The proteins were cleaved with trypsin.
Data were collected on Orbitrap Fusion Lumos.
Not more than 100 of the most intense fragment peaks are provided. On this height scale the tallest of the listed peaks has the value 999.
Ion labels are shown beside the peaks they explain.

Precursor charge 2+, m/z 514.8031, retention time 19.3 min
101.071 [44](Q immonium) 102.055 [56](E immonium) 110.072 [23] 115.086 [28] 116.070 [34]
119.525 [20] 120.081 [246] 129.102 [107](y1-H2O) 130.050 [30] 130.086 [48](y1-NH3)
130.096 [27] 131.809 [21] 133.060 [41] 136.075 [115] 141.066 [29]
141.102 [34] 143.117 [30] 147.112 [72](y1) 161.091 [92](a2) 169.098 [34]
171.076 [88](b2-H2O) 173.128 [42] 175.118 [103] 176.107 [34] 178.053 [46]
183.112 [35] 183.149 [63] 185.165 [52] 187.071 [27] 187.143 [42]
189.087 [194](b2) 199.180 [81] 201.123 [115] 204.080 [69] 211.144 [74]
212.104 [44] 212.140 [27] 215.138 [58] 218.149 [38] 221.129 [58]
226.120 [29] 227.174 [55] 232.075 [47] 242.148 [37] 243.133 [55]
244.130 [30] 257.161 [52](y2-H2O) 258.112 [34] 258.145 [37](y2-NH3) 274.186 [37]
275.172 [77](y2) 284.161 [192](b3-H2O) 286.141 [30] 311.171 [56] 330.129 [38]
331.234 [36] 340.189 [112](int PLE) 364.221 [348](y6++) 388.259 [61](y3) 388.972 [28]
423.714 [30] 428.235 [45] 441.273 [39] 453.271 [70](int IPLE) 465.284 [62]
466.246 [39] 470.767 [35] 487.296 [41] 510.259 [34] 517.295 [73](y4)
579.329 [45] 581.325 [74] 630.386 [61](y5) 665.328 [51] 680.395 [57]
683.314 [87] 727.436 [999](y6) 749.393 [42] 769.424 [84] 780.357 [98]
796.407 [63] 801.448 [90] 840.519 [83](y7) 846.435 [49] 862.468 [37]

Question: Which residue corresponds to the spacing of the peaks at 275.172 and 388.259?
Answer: They sit 113.087 apart, and that matches leucine or isoleucine (L/I) (residue mass 113.084).

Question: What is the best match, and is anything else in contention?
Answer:
- TSIPLEIQK	99%

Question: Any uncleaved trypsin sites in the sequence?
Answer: Zero.

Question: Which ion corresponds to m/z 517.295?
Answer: The identity of the m/z 517.295 peak is y4: the last 4 residues (EIQK), charge 1+.

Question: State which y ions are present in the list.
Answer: y1, y2, y3, y4, y5, y6 and y7.

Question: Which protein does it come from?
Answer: F-box/WD repeat-containing protein 10 (FBXW10, Q5XX13), residues 882 to 890.